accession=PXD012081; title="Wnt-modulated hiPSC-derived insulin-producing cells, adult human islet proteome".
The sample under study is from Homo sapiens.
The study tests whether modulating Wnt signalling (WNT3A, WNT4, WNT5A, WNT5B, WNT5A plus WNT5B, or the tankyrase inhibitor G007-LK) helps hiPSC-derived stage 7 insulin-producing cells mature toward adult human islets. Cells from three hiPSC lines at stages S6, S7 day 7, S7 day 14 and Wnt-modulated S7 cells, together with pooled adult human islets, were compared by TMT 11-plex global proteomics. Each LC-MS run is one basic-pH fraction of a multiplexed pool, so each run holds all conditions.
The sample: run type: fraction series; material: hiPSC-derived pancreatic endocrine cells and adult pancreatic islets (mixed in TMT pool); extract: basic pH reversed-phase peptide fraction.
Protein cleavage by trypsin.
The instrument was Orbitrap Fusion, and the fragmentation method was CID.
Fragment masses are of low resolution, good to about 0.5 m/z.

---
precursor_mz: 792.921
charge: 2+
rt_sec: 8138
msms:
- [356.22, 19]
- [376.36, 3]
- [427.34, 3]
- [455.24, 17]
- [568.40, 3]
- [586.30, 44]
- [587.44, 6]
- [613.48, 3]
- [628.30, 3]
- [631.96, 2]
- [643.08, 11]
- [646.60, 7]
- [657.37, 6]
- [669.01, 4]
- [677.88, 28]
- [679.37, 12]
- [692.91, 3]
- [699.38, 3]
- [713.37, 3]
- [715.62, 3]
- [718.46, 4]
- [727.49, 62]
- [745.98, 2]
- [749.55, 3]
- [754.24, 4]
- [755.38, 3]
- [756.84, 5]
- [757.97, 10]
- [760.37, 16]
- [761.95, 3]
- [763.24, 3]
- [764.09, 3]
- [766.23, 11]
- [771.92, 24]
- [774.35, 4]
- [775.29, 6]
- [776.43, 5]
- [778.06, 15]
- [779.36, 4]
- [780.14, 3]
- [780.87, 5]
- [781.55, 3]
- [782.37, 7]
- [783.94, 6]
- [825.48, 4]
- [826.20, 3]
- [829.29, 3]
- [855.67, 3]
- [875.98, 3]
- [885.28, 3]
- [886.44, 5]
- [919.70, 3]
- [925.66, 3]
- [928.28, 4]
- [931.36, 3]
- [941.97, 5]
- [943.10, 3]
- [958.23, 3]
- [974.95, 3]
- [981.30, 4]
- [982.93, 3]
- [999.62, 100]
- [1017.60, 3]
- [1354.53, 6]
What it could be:
1) [TMT6plex]-QEGLDGGLPEEVL, 0.99
Formula: C66[13C]4H114N15[15N]O25; Calculated monoisotopic mass: 1583.8246 Da; Share of listed intensity explained: 31%; Cleavages seen: 5 of 12; Observed mass: 1583.827 Da; Residues the ladder does not order: Q1-L4, D5-G6, P9-E11, V12-L13
Marked peaks:
586.30	y5
587.44	y5 isotope
657.37	b4
699.38	y6
829.29	b6
886.44	b7
999.62	b8
1354.53	b11